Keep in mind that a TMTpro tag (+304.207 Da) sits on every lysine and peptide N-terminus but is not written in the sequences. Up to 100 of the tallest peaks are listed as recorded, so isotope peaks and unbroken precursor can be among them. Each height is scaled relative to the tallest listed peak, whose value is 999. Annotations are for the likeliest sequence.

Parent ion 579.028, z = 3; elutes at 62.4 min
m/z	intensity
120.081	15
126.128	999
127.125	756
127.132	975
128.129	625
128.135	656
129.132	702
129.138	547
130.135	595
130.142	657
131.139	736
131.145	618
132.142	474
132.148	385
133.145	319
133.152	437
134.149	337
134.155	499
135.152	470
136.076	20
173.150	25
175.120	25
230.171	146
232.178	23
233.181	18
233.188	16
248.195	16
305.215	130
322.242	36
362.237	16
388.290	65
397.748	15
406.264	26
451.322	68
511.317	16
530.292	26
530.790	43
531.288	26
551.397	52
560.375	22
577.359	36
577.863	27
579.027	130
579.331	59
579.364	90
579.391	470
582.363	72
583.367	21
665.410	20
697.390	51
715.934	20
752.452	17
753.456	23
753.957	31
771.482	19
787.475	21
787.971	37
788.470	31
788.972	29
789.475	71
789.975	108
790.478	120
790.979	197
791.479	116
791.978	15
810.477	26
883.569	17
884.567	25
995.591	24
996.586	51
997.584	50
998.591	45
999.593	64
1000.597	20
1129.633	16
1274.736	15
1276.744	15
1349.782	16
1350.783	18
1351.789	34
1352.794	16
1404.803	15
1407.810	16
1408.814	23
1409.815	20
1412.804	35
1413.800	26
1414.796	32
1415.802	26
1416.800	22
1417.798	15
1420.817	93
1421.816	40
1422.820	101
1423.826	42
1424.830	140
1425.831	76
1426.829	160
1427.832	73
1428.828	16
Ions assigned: y(1) +K (451.322) | y(2) +M (582.363) | y(3) +D (697.390) | y(4) +I (810.477) | y(6)^2 +SK (665.410) | b(1) +T (406.264) | b(5)^2 (577.359) | parent^3 (579.027) | intact tag (305.215) | reporter (126.128) | reporter (127.125) | reporter (127.132) | reporter (128.129) | reporter (128.135) | reporter (129.132) | reporter (129.138) | reporter (130.135) | reporter (130.142) | reporter (131.139) | reporter (131.145) | reporter (132.142) | reporter (132.148) | reporter (133.145) | reporter (133.152) | reporter (134.149) | reporter (134.155) | reporter (135.152) | b(5)^2+i (577.863) | parent^3+i (579.364) | y(2)+i (583.367)
What it could be: {"TSKIDMK": 0.90}
PTMs: only the fixed ones
Bonds covered: 5 of 6
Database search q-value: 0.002
Precursor neutral mass: 1734.062 Da

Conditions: Origin (species): Mus musculus. Digestion was done with trypsin. Instrument used: Orbitrap Exploris 480. Fragmentation used: HCD.